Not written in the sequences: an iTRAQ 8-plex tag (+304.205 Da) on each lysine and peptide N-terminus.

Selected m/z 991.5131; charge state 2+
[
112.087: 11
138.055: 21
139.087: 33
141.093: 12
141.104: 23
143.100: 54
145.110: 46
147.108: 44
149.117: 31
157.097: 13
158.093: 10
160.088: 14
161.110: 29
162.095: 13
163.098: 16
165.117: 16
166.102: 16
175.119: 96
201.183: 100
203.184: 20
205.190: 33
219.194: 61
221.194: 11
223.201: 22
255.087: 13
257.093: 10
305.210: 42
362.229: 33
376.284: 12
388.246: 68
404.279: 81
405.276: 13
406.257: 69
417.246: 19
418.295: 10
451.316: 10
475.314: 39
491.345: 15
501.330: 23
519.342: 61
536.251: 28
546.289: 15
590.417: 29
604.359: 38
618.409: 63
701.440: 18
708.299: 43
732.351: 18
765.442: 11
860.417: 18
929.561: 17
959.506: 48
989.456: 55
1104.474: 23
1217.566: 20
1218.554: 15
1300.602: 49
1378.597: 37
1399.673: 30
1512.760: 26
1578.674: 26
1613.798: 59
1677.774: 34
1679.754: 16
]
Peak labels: 112.087 -> imm(R-NH3); 158.093 -> y1-NH3; 175.119 -> y1; 305.210 -> whole tag; 406.257 -> b1; 417.246 -> y3; 491.345 -> a2; 501.330 -> b2-H2O; 519.342 -> b2; 546.289 -> y4; 590.417 -> a3; 618.409 -> b3; 732.351 -> y6; 765.442 -> b4; 860.417 -> y7; 929.561 -> b6-CH4SO; 959.506 -> prec-CH4SO^2+; 989.456 -> y8; 1104.474 -> y9; 1217.566 -> y10; 1300.602 -> y11-CH4SO; 1399.673 -> y12-CH4SO; 1512.760 -> y13-CH4SO
Peptide matches:
  TLVM(+15.99)LDEQGEQ(+0.98)LER (prob. 0.98)
Mods: oxidation on M4 and deamidation on Q11; Calculated mass: 1980.9981 Da; Precursor error: +6.8 ppm; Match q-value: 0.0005; Order not fixed by the main ion series: G9-E10, L12-E13

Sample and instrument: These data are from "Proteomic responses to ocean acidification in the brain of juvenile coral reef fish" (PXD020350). The sample was taken from Acanthochromis polyacanthus. Sample conditions: material: whole brain; time: juvenile, 5 weeks old; extract: protein, tryptic peptides, SCX fractionated; mixed channels: control and elevated CO2 (short-term, long-term, inter-generational) for sensitive and tolerant parental phenotypes. Protease used: trypsin. Run on Q Exactive HF.